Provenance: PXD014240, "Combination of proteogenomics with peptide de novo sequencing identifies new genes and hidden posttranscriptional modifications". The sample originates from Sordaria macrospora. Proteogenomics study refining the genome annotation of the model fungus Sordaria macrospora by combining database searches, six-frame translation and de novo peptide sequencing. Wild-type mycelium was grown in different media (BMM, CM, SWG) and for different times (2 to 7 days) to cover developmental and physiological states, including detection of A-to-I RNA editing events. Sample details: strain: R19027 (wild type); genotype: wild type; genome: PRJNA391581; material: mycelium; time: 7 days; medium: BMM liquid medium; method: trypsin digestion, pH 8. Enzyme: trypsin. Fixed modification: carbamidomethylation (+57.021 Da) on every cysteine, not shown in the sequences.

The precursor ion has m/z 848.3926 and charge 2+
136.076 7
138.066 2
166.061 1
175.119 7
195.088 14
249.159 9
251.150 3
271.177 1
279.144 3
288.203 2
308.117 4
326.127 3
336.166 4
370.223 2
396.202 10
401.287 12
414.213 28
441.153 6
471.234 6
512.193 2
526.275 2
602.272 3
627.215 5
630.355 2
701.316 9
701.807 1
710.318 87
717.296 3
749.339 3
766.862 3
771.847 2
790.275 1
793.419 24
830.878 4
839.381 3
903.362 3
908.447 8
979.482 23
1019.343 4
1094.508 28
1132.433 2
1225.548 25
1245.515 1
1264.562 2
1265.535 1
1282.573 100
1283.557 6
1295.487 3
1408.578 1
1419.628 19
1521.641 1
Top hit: YIHGMDADYNDIIR (0.99)
Elemental formula: C74H110N20O24S
Precursor error: -0.9 ppm
Intensity explained: 90%
Bond coverage: 12 of 13
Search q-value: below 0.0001
Source protein: Pyruvate decarboxylase (SMACR_03488, A0A8S8ZJ11)
Position in protein: 486-499
Organism: Sordaria macrospora
Measured neutral mass: 1694.771 Da
Peak annotations: 136.076 imm. Y; 175.119 y1; 195.088 int. HG; 249.159 a2; 251.150 int. IH; 271.177 y2-NH3; 288.203 y2; 326.127 int. HGM; 396.202 b3-H2O; 401.287 y3; 414.213 b3; 441.153 int. HGMD; 471.234 b4; 602.272 b5; 630.355 y5; 701.316 y12-H2O(2+); 701.807 y12-NH3(2+); 710.318 y12(2+); 717.296 b6; 766.862 y13(2+); 793.419 y6; 839.381 precursor-H2O(2+); 903.362 b8; 908.447 y7; 979.482 y8; 1094.508 y9; 1225.548 y10; 1264.562 y11-H2O; 1265.535 y11-NH3; 1282.573 y11; 1295.487 b11; 1408.578 b12; 1419.628 y12